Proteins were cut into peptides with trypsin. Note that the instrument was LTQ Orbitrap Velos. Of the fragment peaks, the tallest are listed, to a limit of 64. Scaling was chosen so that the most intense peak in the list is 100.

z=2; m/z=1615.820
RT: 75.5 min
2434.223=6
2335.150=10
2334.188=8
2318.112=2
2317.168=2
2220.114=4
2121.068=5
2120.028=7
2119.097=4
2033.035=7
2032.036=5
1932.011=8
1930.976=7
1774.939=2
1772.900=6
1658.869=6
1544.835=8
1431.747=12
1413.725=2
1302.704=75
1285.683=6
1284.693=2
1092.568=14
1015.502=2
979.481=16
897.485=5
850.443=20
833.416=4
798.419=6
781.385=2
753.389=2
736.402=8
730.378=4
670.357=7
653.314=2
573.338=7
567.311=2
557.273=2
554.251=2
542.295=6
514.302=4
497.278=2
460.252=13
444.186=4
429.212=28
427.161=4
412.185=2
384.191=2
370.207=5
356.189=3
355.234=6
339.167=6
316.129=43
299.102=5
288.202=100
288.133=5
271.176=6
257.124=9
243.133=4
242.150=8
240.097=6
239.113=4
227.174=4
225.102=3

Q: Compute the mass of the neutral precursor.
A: The m/z less the proton mass (1.00728), all multiplied by 2, is 3229.625 Da.

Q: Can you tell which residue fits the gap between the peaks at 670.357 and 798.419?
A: With a residue mass of 128.059, glutamine (Q) matches the gap of 128.062.

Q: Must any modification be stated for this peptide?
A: Modifications to report: none.

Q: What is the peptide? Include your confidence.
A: {"WELLQQVNTSTGTNNLEPLLENYIGDLR": "99%"}

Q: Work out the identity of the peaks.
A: 288.202 y2, 460.252 y4, 573.338 y5, 736.402 y6, 850.443 y7, 979.481 y8, 1092.568 y9, 1302.704 y11, 1431.747 y12, 1544.835 y13, 1658.869 y14, 1772.900 y15, 1930.976 y17, 2032.036 y18, 2119.097 y19, 2220.114 y20, 2334.188 y21, 316.129 b2, 429.212 b3, 542.295 b4, 670.357 b5, 798.419 b6, 897.485 b7, 271.176 y2-NH3, 833.416 y7-NH3, 1284.693 y11-H2O, 1285.683 y11-NH3, 1413.725 y12-H2O, 2317.168 y21-NH3, 781.385 b6-NH3, 2121.068 b19-H2O, 288.133 a2, 514.302 a4, 227.174 internal LL, 242.150 internal LQ, 243.133 internal EL, 257.124 internal QQ, 355.234 internal LLQ, 370.207 internal LQQ, 567.311 internal PLLEN, 730.378 internal PLLENY, 2033.035 y18 M+1

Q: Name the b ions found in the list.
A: b2, b3, b4, b5, b6 and b7.

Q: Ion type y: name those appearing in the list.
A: y2, y4, y5, y6, y7, y8, y9, y11, y12, y13, y14, y15, y17, y18, y19, y20 and y21.